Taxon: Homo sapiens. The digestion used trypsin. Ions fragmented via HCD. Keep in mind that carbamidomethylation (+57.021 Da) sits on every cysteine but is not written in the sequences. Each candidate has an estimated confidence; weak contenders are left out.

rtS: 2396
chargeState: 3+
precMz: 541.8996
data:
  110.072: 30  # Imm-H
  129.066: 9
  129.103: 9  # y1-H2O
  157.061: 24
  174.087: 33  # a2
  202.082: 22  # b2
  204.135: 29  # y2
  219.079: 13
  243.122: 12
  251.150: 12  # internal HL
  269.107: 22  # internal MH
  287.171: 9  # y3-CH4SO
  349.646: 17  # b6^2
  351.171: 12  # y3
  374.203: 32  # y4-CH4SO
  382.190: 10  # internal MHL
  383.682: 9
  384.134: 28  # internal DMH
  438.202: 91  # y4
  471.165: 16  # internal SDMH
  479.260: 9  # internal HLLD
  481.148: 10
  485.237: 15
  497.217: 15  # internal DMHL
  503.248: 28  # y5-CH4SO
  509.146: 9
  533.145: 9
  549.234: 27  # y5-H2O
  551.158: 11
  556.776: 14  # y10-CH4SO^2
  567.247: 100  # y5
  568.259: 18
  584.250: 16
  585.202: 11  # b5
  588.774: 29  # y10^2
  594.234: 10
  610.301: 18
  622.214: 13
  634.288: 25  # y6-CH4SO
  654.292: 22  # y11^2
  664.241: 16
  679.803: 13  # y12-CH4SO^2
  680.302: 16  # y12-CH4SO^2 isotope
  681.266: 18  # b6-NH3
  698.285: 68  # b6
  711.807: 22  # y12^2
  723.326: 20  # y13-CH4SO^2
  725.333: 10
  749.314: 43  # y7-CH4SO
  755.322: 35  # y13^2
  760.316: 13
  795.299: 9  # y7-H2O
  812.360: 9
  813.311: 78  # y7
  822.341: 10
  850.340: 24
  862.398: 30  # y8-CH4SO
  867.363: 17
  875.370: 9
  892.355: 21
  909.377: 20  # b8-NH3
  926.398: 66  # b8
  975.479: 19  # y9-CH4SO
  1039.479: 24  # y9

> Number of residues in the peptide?
Number of residues: 14.

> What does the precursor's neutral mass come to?
Subtract 1.00728 from the m/z and multiply the result by 3: 1622.677 Da.

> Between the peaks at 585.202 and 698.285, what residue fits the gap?
With a residue mass of 113.084, leucine or isoleucine (L/I) matches the gap of 113.083.

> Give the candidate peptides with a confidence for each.
NSDMHLLDMESM(+15.99)GK
Reliability: 99%

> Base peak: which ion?
m/z 567.247 is assigned as y5, that is, the last 5 residues (ESMGK), charge 1+.